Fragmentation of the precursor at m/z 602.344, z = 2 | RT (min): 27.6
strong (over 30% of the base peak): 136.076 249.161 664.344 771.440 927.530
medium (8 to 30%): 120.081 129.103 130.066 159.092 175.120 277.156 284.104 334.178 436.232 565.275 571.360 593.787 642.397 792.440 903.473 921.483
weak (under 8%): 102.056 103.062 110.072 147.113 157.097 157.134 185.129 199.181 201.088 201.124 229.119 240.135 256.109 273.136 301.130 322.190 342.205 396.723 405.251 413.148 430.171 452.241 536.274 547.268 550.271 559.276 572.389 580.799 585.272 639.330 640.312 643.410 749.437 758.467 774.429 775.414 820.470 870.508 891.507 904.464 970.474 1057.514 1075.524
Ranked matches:
- YIGVEAPSLVR | very high
Modified residues: none
Protein match: Transcriptional regulator, MarR family (DVU_0063, Q72G00)
Protein positions: 59-69
Protein's organism: Nitratidesulfovibrio vulgaris
Stretches of unproven order: Y1-I2, P7-V10
Fragment assignments:
- Imm-E, 102.056
- internal-GV-CO, 129.103
- Imm-Y, 136.076
- internal-GV, 157.097
- y1, 175.120
- internal-EA, 201.088
- internal-SL, 201.124
- internal-VE, 229.119
- a2, 249.161
- b2, 277.156
- b3, 334.178
- y5, 571.360
- y6, 642.397
- y7, 771.440
- y8, 870.508
- y9, 927.530

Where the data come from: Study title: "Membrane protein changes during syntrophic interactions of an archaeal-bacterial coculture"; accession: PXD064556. Organisms in this study: Nitratidesulfovibrio vulgaris str. Hildenborough and Methanococcus maripaludis S2. The sample: material: whole cells; medium: CCMA medium, anaerobic, 37 °C; time: stationary phase. Protein digestion was performed with trypsin. Fragment spectra were generated by HCD and measured on Orbitrap Exploris 480.